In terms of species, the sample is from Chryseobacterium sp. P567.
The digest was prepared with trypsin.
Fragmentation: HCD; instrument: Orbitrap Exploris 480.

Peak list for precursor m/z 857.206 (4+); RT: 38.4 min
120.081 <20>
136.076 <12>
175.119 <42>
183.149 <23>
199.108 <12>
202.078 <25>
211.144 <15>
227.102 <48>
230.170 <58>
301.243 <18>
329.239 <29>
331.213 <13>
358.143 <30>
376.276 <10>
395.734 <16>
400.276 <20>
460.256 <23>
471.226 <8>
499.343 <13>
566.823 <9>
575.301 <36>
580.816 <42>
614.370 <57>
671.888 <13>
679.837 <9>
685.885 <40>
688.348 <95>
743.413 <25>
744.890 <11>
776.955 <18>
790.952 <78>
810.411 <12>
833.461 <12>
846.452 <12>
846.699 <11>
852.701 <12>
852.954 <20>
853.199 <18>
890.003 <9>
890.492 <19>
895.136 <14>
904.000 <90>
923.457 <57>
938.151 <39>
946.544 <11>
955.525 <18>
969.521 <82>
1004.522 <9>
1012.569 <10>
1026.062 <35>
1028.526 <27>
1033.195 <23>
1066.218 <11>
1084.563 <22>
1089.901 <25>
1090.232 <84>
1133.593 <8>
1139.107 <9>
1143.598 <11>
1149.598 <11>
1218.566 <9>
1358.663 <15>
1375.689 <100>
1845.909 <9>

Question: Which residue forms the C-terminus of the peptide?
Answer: Arginine, i.e. R.

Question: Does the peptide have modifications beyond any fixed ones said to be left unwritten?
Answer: Yes, list a TMT 6/10/11-plex tag on the N-terminus and a TMT 6/10/11-plex tag on K23.

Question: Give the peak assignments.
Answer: 120.081: immonium F, 175.119: y1, 183.149: PI-28 internal, 199.108: PE-28 internal, 211.144: PI internal, 227.102: PE internal, 230.170: whole tag, 301.243: a1, 329.239: b1, 331.213: y3^2, 358.143: PEM internal, 395.734: y4^2, 400.276: b2, 460.256: y5^2, 471.226: IPEM internal, 499.343: b3, 575.301: y7^2, 580.816: b8^2, 614.370: b4, 679.837: y9-17^2, 685.885: b10^2, 688.348: y9^2, 743.413: b5, 744.890: y10^2, 790.952: b12^2, 810.411: y11^2, 852.701: precursor-18^4, 852.954: precursor-17^4, 853.199: precursor-17^4 iso1, 895.136: y20^3, 904.000: b14^2, 923.457: y13^2, 938.151: y21^3, 969.521: b15^2, 1004.522: b7, 1026.062: b16^2, 1028.526: y15^2, 1033.195: y24^3, 1084.563: b24^3, 1133.593: y17^2, 1139.107: b18^2, 1143.598: b8-17, 1149.598: y7, 1358.663: y9-17, 1375.689: y9, 1845.909: y13

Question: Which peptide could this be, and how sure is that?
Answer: [TMT6plex]-VAVDEFNRPIPIPEMIPETEEEK[TMT6plex]ER [0.99]

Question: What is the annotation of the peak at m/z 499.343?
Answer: Ion: b3. m/z: 499.343. Corresponds to the first 3 residues (VAV), charge 1+.

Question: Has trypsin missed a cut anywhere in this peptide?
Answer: The missed-cleavage count is 1, with no cut after K23.